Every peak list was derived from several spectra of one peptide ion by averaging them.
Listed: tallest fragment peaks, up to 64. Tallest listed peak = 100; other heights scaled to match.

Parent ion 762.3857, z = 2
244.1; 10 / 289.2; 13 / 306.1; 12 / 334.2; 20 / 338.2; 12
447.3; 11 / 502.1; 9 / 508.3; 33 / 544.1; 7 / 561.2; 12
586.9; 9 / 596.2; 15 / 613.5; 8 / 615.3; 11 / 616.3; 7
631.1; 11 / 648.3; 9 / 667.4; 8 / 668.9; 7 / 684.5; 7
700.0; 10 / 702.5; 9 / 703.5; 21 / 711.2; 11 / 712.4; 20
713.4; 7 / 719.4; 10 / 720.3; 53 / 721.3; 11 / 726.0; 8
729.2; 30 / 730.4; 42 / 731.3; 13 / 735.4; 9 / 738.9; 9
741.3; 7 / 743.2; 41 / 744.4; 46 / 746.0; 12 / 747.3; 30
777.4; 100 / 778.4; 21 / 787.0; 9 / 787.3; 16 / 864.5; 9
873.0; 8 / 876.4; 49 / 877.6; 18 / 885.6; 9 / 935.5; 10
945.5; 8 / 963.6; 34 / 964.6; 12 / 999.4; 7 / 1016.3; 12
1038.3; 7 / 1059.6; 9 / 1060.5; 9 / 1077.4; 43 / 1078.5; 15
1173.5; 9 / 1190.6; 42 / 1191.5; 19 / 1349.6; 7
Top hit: WFLNSVGPDGLYR (near certain, 99%)
Share of listed intensity explained: 64% | Species: Schizosaccharomyces pombe
Fragment annotation:
306.1 → a2
334.2 → b2
338.2 → y2
447.3 → b3
508.3 → y4
544.1 → b4-NH3
561.2 → b4
631.1 → b5-NH3
648.3 → b5
719.4 → a6
720.3 → y6
721.3 → y6 M+1
730.4 → b6-NH3
731.3 → b6-NH3 M+1
747.3 → b6
777.4 → y7
778.4 → y7 M+1
787.3 → b7-NH3
876.4 → y8
877.6 → y8 M+1
945.5 → y9-H2O
963.6 → y9
964.6 → y9 M+1
999.4 → b9-NH3
1016.3 → b9
1059.6 → y10-H2O
1077.4 → y10
1078.5 → y10 M+1
1173.5 → y11-NH3
1190.6 → y11
1191.5 → y11 M+1
1349.6 → b12

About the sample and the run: Sampled organism(s): Schizosaccharomyces pombe. The fragmentation method was CID. Expect fragment mass errors of up to 0.5 m/z.